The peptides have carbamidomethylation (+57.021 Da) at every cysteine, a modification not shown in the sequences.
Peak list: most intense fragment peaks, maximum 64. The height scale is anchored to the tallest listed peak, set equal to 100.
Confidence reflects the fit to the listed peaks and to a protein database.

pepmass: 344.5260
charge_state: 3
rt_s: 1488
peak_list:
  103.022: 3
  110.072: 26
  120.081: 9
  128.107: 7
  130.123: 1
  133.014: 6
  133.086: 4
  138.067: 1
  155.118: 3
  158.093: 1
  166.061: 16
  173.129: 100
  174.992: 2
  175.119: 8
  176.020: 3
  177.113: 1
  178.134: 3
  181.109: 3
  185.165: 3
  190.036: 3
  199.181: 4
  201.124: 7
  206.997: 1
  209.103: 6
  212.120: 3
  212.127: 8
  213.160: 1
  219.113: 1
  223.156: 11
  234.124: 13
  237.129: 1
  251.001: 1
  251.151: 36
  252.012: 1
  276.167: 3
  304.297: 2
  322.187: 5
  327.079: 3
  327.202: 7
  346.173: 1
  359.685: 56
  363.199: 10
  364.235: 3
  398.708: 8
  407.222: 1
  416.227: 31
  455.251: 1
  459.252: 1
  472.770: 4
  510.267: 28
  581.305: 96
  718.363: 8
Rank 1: SLLHAFSTR 0.99
Mods: none
Chemical formula: C46H74N14O13
Theoretical neutral mass: 1030.5560 Da
Explained intensity: 80%
Bond coverage: 8 of 8
Protein: Transcriptional protein SWT1 (SWT1, Q5T5J6)
Measured neutral mass: 1030.556 Da
Stretches of unproven order: none
Identified fragments: immonium H = 110.072; immonium F = 120.081; y1-NH3 = 158.093; a2 = 173.129; y1 = 175.119; int. HA-CO = 181.109; b2 = 201.124; int. HA = 209.103; int. AF = 219.113; int. LH-CO = 223.156; int. LH = 251.151; y2 = 276.167; int. LHA = 322.187; y3-NH3 = 346.173; y6 2+ = 359.685; y3 = 363.199; int. LLH = 364.235; y7-H2O 2+ = 407.222; y7 2+ = 416.227; y8 2+ = 472.770; y4 = 510.267; y5 = 581.305; y6 = 718.363

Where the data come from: Source organism: Homo sapiens. Recorded for this sample: strain: U2OS; material: cells; method: Q Exactive HF; fraction: F6. Digest: trypsin. Fragment ions were generated by HCD.